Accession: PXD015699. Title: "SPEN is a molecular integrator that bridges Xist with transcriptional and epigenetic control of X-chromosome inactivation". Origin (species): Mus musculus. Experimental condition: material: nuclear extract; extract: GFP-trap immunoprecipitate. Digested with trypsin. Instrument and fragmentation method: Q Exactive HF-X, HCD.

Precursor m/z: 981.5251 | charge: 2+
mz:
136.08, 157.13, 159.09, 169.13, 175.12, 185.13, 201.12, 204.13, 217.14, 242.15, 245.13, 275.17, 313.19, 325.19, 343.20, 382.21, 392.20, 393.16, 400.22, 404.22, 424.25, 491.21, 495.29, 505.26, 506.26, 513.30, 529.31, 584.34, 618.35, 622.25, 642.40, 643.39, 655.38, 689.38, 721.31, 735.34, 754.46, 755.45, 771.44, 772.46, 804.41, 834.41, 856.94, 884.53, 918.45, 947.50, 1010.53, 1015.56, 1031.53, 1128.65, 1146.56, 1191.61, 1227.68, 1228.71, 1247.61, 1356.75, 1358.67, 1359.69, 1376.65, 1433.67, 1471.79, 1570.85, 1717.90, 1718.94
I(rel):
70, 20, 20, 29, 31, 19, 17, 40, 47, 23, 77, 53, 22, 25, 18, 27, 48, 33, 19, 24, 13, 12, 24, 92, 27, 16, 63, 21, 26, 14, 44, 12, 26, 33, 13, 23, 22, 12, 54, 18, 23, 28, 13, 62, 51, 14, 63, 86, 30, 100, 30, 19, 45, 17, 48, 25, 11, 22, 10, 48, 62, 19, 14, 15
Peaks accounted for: 175.12 y1; 529.31 y4; 642.40 y5; 771.44 y6; 884.53 y7; 1015.56 y8; 1128.65 y9; 1356.75 y11; 1471.79 y12; 1570.85 y13; 1717.90 y14; 245.13 b2; 392.20 b3; 735.34 b6; 834.41 b7; 947.50 b8; 1191.61 b10; 217.14 a2; 491.21 FVDE internal
Best candidate: IMFVDEVLMIELPKER, 99%
Chemical formula: C89H148N20O25S2
Precursor mass error: -0.5 ppm
Explained intensity: 40%
Bond coverage: 12 of 15
Precursor neutral mass: 1961.036 Da